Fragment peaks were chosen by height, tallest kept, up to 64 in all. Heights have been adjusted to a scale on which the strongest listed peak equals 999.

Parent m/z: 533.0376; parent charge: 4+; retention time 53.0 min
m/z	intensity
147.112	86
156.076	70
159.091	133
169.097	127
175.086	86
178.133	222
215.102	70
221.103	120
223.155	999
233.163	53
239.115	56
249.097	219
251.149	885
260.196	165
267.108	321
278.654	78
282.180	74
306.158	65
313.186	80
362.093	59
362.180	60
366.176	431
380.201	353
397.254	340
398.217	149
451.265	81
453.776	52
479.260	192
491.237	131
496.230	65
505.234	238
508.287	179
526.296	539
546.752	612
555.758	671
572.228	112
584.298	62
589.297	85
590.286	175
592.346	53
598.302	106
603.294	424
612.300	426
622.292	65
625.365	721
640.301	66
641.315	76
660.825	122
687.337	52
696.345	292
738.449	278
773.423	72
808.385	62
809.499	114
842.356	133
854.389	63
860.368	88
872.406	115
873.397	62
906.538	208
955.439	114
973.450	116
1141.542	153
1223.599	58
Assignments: {"147.11": "y1+ +K", "260.20": "y2+ +L", "397.25": "y3+ +H", "526.30": "y4+ +E", "625.37": "y5+ +V", "313.19": "y5++", "738.45": "y6+ +L", "906.54": "y8+ +PA", "453.78": "y8++", "773.42": "y15++", "251.15": "b2+ +HI", "398.22": "b3+ +F", "584.30": "b4+ +W", "641.32": "b5+ +G", "872.41": "b8+ +SGS", "505.23": "b9++ +H", "555.76": "b10++ +T", "1223.60": "b11+ +L", "612.30": "b11++", "660.83": "b12++ +P", "696.35": "b13++ +A", "508.29": "y4-H2O+", "854.39": "b8-H2O+", "496.23": "b9-H2O++", "546.75": "b10-H2O++", "603.29": "b11-H2O++", "687.34": "b13-H2O++", "223.16": "a2+", "169.10": "PA internal", "221.10": "HT-H2O internal", "239.12": "HT internal", "249.10": "EH-H2O internal", "267.11": "EH internal", "282.18": "LPA internal", "366.18": "VEH internal", "479.26": "LVEH internal", "159.09": "imm W"}
Plausible peptides:
#1 HIFWGSGSHTLPALVEHLK [0.99]
PTMs: none
Formula: C100H149N27O25
Calculated mass: 2128.1218 Da
Explained intensity: 77%
Backbone bonds with an ion: 15 of 18

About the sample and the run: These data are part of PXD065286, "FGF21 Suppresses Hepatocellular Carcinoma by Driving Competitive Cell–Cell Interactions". This one is from Canis lupus familiaris. Sample conditions: strain: MDCK; material: cells; genotype: FLAG-tagged ASK1 stable expression with tetracycline-inducible Scrib shRNA; extract: biotin switch, anti-FLAG immunoprecipitation of ASK1, trypsin digest. Protease used: trypsin. Acquisition was done on Q Exactive.